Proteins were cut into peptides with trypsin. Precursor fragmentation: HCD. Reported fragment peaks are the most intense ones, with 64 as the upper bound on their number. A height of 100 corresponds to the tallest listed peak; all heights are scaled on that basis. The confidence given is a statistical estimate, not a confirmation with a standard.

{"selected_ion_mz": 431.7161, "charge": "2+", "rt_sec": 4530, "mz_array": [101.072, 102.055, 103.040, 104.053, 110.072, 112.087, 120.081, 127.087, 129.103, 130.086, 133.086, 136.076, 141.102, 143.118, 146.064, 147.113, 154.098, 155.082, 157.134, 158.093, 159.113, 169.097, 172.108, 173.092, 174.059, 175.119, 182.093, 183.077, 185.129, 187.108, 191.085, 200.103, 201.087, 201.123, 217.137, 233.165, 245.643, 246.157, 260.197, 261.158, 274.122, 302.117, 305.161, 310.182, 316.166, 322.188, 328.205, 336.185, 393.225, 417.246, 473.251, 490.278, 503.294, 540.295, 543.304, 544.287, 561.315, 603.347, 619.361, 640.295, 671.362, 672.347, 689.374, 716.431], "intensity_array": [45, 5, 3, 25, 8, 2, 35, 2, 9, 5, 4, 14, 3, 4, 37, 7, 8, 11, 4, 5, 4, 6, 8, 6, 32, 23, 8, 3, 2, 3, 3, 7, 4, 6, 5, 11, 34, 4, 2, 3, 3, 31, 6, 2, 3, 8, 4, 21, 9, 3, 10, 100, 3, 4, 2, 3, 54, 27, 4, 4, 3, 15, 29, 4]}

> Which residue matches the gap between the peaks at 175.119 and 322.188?
The residue mass of phenylalanine (F) is 147.068, which matches the gap of 147.069.

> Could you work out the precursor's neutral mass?
First m/z − 1.00728, then × 2: 861.418 Da.

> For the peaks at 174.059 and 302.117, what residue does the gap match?
They sit 128.058 apart, and that matches glutamine (Q) (residue mass 128.059).

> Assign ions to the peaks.
101.072 [imm Q], 104.053 [imm M], 112.087 [imm R-NH3], 120.081 [imm F], 141.102 [int(AP-CO)], 146.064 [a1], 158.093 [y1-NH3], 169.097 [int(AP)], 172.108 [int(QA-CO)], 174.059 [b1], 175.119 [y1], 200.103 [int(QA)], 245.643 [y4++], 274.122 [a2], 302.117 [b2], 305.161 [y2-NH3], 316.166 [int(PAF)], 322.188 [y2], 393.225 [y3], 473.251 [y4-NH3], 490.278 [y4], 544.287 [y5-NH3], 561.315 [y5], 672.347 [y6-NH3], 689.374 [y6]

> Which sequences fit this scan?
  [+42.0106]-MQAPAFR (secure, 99%)

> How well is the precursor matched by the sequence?
Compared with the calculated m/z (431.7156), the error amounts to +1.1 ppm.